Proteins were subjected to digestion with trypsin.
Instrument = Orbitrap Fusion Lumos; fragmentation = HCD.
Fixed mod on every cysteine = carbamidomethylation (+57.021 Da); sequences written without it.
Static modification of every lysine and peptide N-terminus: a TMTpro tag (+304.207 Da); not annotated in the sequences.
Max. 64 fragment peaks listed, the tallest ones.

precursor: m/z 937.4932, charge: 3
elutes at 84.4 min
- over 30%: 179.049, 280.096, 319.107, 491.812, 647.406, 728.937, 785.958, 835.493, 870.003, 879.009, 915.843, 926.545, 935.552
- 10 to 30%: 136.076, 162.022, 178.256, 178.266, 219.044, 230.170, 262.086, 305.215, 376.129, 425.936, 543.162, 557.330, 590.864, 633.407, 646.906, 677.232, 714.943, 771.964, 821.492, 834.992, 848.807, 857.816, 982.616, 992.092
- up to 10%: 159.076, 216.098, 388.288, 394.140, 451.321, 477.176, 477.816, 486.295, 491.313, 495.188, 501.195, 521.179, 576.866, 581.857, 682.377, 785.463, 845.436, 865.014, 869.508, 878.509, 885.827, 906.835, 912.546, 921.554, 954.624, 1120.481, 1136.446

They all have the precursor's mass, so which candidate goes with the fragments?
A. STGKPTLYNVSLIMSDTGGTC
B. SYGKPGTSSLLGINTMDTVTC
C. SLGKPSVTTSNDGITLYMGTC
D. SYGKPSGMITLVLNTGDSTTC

Answer: A
Ion types: b and y; matched: 14 for A, 4 for B, 2 for C and 2 for D.

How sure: confident
Labelled peaks: Imm-Y 136.076, internal-TG 159.076, y1 179.049, internal-TGG 216.098, y2-H2O 262.086, y2 280.096, tag ion 305.215, y3-H2O 319.107, y4-H2O 376.129, y4 394.140, y5-H2O 477.176, b4^2 491.812, y5 495.188, b6-H2O^2 581.857, b6^2 590.864, b7^2 647.406, b8^2 728.937, b9^2 785.958, b10^2 835.493, b11-H2O^2 870.003, b11^2 879.009, b12-H2O^2 926.545, b12^2 935.552, a4 954.624, b4 982.616, b13^2 992.092